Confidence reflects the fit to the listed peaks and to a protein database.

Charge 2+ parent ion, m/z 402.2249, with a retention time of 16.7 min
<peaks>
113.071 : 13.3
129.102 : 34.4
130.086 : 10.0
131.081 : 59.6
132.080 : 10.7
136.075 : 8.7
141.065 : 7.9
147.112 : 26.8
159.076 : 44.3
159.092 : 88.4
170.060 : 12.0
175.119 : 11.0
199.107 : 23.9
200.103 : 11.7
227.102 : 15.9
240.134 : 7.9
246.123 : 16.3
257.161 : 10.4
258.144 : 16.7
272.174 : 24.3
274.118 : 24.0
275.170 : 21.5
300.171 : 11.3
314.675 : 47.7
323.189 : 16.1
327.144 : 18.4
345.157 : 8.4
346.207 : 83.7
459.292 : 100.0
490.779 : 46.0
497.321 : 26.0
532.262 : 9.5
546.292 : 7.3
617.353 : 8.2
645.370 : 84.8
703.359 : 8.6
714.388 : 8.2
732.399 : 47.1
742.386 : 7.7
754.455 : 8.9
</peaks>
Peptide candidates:
- ASWIAQK	high
Modifications: none
Chemical formula: C37H58N10O10
Calculated mass: 802.4337 Da
Mass error: +1.9 ppm
Explained intensity: 78%
Bond coverage: 6 of 6
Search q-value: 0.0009
Protein: Di-N-acetylchitobiase (CTBS, Q01459)
Protein's organism: Homo sapiens
Residues the ladder does not order: none
Ions assigned:
y4+: 459.292
immonium W: 159.092
y5+: 645.370
y3+: 346.207
a2+: 131.081
y5-NH3++: 314.675
y6+: 732.399
b2+: 159.076
y1-H2O+: 129.102
y1+: 147.112
internal WI-CO: 272.174
internal SW: 274.118
y2+: 275.170
b3-H2O+: 327.144
y2-NH3+: 258.144
internal SW-CO: 246.123
y5++: 323.189
internal AQ: 200.103
internal WI: 300.171
y2-H2O+: 257.161
y1-NH3+: 130.086
b3+: 345.157
y6-H2O+: 714.388
b2-H2O+: 141.065

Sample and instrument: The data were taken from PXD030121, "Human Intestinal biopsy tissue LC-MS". Sampled organism(s): Homo sapiens. Biopsy ground in liquid nitrogen, TCA/acetone precipitation, urea solubilisation, reduction/alkylation, trypsin digestion; EASY-nLC 1200 nanoflow LC, Orbitrap Exploris 480, label-free. Recorded for this sample: material: colon biopsy tissue; clinical group: severe ulcerative colitis; treatment: none (no infliximab history). The protein sample was treated with trypsin for digestion. Spectra were acquired by HCD fragmentation; the instrument was Orbitrap Exploris 480.